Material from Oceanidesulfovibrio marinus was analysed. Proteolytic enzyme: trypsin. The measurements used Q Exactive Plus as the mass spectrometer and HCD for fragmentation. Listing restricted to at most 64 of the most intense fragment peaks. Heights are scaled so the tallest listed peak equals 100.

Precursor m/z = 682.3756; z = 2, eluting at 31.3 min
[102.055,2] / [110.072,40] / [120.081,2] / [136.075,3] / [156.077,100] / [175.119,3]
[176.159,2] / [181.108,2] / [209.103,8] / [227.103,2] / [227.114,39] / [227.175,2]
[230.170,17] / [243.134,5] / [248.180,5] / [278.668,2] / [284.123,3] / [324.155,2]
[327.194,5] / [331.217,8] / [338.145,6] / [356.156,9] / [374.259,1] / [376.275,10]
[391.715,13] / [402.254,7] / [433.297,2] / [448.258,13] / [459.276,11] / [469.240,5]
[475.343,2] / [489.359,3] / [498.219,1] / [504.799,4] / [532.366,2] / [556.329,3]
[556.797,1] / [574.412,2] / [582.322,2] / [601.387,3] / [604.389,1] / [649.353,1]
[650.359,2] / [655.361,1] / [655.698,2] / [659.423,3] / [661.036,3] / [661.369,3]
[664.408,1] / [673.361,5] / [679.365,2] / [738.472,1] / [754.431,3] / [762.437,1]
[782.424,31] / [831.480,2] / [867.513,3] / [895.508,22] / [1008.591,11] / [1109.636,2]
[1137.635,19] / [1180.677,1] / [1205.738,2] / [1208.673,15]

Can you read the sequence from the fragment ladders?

The neutral mass of the precursor (m/z 682.3756, 2+) is 1362.737 Da.

With water plus a proton (19.018) as the starting point, the y ladder from the C-terminus reads:
y1 156.077: +137.059 = H
y2 227.114: +71.037 = A
y3 356.156: +129.042 = E
y4 469.240: +113.084 = L/I
y5 582.322: +113.082 = L/I
Mass difference, last y ion to MH+: 781.42 = a gap, not read here

The b ions, taken from the N-terminus, build up from a proton (1.007):
b1 331.217: +330.210 = T with the terminal +229.16
b2 402.254: +71.037 = A
b3 459.276: +57.022 = G
b4 556.329: +97.053 = P
b6 782.424: +226.095 = a mass that would fit E + P
b7 895.508: +113.084 = L/I
b8 1008.591: +113.083 = L/I
b9 1137.635: +129.044 = E
b10 1208.673: +71.038 = A
Gap from the last b ion to MH+ - H2O: 137.06 = H

That gives (tmt)-TAGP(226.095 Da)LLEAH; these steps do not settle the rest. L stands for leucine or isoleucine, which have the same mass.

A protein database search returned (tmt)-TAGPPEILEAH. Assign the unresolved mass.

226.095 = PE (calculated 226.095)
The peptide's calculated mass is 1362.735 Da.

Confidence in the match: 99%
Marked peaks: 156.08 is y1+; 227.11 is y2+; 356.16 is y3+; 469.24 is y4+; 582.32 is y5+; 331.22 is b1+; 402.25 is b2+; 459.28 is b3+; 556.33 is b4+; 782.42 is b6+; 895.51 is b7+; 1008.59 is b8+; 1137.64 is b9+; 1208.67 is b10+; 209.10 is y2-H2O+; 338.15 is y3-H2O+; 374.26 is a2+; 754.43 is a6+; 867.51 is a7+; 1109.64 is a9+; 1180.68 is a10+; 227.10 is int. PE; 227.18 is int. IL; 243.13 is int. EI; 324.16 is int. PPE; 679.37 is int. PPEILE; 102.06 is Imm-E; 110.07 is Imm-H; 230.17 is tag ion